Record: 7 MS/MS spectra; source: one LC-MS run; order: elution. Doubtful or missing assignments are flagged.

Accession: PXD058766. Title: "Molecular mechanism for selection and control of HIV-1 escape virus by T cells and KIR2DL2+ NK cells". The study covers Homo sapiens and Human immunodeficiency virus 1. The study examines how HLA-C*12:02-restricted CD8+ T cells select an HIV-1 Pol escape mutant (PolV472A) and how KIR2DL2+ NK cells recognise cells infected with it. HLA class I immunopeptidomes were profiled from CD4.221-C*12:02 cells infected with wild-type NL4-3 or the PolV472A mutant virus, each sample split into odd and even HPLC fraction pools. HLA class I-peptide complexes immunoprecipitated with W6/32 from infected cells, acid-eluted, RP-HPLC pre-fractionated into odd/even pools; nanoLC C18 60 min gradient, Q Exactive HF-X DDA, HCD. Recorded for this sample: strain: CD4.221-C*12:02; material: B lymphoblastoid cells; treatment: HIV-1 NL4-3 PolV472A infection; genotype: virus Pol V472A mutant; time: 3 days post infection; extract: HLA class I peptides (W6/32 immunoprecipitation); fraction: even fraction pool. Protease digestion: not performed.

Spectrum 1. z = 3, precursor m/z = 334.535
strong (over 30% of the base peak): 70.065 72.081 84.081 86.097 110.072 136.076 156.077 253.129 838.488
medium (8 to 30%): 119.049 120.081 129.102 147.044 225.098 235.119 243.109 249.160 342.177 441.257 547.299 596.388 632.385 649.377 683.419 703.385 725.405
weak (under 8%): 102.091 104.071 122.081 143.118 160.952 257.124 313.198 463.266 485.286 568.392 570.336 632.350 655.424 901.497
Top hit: KGIPHLVTH (very low, 35%)
Peak annotations:
immonium P 70.065
immonium V 72.081
immonium K-NH3 84.081
immonium L/I 86.097
immonium H 110.072
y1+ 156.077
internal PH 235.119
y2+ 257.124
y6+ 703.385

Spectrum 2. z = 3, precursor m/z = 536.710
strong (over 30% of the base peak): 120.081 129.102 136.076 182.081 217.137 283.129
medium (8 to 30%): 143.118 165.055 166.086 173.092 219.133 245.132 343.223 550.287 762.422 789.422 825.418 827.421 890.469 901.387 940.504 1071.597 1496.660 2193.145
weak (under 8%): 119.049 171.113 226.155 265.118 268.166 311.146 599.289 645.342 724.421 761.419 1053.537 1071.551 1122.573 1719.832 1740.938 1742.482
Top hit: no peptide assigned

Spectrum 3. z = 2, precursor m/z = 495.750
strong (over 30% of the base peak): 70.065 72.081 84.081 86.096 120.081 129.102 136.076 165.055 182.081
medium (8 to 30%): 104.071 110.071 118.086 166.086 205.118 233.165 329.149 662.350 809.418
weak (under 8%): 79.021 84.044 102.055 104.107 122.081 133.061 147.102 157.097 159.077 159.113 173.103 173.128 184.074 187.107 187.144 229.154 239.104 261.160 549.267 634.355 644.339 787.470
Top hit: KSFEGLFY (medium, 80%)
Peak annotations:
immonium E-H2O 84.044
immonium K-NH3 84.081
immonium L/I 86.096
immonium E 102.055
immonium F 120.081
immonium Y 136.076
y1+ 182.081
internal LF-CO 233.165
internal LF 261.160
y2+ 329.149
b5+ 549.267
a6+ 634.355
b6-H2O+ 644.339
b6+ 662.350
b7+ 809.418

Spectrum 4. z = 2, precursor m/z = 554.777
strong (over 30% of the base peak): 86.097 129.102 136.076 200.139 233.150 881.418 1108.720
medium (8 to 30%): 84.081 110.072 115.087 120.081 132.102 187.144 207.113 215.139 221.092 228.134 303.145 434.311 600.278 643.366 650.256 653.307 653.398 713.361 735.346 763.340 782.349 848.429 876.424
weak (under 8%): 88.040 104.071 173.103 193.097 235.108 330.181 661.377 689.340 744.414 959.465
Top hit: NIVEAMERF (medium, 75%)
Peak annotations:
immonium L/I 86.097
immonium F 120.081
a2+ 200.139
b2+ 228.134
y5+ 653.307
y6+ 782.349
y7+ 881.418

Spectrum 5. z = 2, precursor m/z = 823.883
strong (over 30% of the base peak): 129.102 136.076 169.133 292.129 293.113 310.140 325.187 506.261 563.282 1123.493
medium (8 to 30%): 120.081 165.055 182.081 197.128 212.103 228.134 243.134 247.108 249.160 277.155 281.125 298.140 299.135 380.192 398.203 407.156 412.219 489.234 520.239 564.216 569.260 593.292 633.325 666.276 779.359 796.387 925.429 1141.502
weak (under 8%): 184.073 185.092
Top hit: YLYENLEESPVQY (high, 99%)
Peak annotations:
immonium Y 136.076
internal PV-CO 169.133
y1+ 182.081
internal SP 185.092
internal PV 197.128
internal NL 228.134
internal LE 243.134
a2+ 249.160
b2+ 277.155
y2-H2O+ 292.129
y2-NH3+ 293.113
y2+ 310.140
internal PVQ 325.187
internal YEN 407.156
a3+ 412.219
y4-NH3+ 489.234
y4+ 506.261
internal LYEN 520.239
b4+ 569.260
y5+ 593.292
b5-NH3+ 666.276
b6-NH3+ 779.359
b6+ 796.387
b7+ 925.429
b9-H2O+ 1123.493
b9+ 1141.502

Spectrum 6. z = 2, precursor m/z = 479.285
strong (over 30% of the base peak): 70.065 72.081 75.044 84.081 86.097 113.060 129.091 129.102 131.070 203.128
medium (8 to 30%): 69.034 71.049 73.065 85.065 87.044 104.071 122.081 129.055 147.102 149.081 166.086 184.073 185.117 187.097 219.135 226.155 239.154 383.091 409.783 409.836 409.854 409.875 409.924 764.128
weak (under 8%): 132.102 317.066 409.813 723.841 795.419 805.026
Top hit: no confident match

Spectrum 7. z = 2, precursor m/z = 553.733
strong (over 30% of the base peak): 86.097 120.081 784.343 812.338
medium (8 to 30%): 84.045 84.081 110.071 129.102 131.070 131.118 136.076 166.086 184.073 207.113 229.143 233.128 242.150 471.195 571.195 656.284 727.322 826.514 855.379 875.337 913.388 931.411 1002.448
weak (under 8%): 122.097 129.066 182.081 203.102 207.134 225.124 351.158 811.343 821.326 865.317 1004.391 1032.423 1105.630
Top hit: unidentified